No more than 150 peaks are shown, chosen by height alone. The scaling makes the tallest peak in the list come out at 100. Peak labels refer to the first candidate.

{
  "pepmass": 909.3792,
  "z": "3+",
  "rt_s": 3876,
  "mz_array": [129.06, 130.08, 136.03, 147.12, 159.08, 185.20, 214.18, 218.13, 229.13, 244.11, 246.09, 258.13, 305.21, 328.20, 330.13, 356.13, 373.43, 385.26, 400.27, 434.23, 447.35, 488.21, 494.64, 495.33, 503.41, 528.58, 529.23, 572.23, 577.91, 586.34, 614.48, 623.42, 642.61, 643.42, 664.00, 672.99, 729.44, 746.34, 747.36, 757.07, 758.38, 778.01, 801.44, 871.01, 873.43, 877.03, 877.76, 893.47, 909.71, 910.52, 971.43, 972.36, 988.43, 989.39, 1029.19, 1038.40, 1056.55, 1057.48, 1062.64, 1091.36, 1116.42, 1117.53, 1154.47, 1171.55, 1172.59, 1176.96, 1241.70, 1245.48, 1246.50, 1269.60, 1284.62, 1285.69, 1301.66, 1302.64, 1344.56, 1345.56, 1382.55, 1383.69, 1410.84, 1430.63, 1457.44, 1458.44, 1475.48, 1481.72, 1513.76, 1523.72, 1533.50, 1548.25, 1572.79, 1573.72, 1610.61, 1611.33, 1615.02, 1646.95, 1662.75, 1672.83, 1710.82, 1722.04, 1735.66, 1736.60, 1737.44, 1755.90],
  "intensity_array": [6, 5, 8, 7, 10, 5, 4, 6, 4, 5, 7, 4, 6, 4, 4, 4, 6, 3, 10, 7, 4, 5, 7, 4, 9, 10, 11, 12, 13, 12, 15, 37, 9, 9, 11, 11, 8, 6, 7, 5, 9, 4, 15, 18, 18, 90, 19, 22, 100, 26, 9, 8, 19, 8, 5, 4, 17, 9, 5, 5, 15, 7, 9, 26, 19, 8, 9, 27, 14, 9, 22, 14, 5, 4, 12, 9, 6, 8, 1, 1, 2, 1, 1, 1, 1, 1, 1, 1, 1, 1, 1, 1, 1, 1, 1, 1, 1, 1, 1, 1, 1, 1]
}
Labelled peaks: 147.12 is y(1) +K, 218.13 is y(2) +A, 305.21 is y(3) +S, 434.23 is y(4) +E, 1154.47 is y(9), 577.91 is y(9)^2, 1269.60 is y(10) +D, 1382.55 is y(11) +L, 1481.72 is y(12) +V, 214.18 is b(2) +GR, 400.27 is b(4) +AD, 229.13 is b(5)^2 +G, 572.23 is b(6) +D, 758.38 is b(7) +W, 873.43 is b(8) +D, 988.43 is b(9) +D, 1116.42 is b(10) +Q, 1245.48 is b(11) +E, 623.42 is b(11)^2, 1344.56 is b(12) +V, 672.99 is b(12)^2, 729.44 is b(13)^2 +L, 129.06 is y(1)-H2O, 746.34 is y(7)-H3PO4, 893.47 is y(8)-H3PO4, 447.35 is y(8)-H3PO4^2, 1056.55 is y(9)-H3PO4, 1171.55 is y(10)-H3PO4, 1284.62 is y(11)-H3PO4, 1383.69 is y(12)-H3PO4, 757.07 is y(13)-H3PO4^2, 1755.90 is y(15)-H3PO4, 1029.19 is y(17)-H3PO4^2, 971.43 is b(9)-NH3, 614.48 is b(11)-H2O^2, 664.00 is b(12)-H2O^2, 778.01 is b(14)-H2O^2, 1241.70 is b(22)-H3PO4^2, 586.34 is y(10)-H3PO4^2 or y(15)-H3PO4^3, 877.03 is prec-H3PO4^3, 136.03 is imm Y, 159.08 is imm W, 989.39 is b(9) isotope, 1057.48 is y(9)-H3PO4 isotope, 1117.53 is b(10) isotope, 1172.59 is y(10)-H3PO4 isotope, 1246.50 is b(11) isotope, 1285.69 is y(11)-H3PO4 isotope, 1345.56 is b(12) isotope
Best candidate: GRADGDWDDQEVLDYFS[Phospho]DKESAK
Posterior probability: 90%
Alternatives: n/a
Mods: phosphorylation on S17; Elemental formula: C113H165N30O47P; Precursor mass error: -0.9 ppm; Protein: Bcl-2-associated transcription factor 1 (Bclaf1, Q8K019); Location: 367-389; Neutral mass: 2725.116 Da; Stretches of unproven order: G1-R2, A3-D4, Y15-K19

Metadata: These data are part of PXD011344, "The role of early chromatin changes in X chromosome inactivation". Source species: Mus musculus. Conditions of this sample: strain: TX1072 female embryonic stem cell line or derived clone; material: embryonic stem cell nuclear extract; extract: anti-FLAG immunoprecipitation, on-bead digest. Digestion of the proteins employed trypsin. Instrument and fragmentation method: Orbitrap Fusion, HCD. The fragment scans are low resolution (about ±0.5 m/z).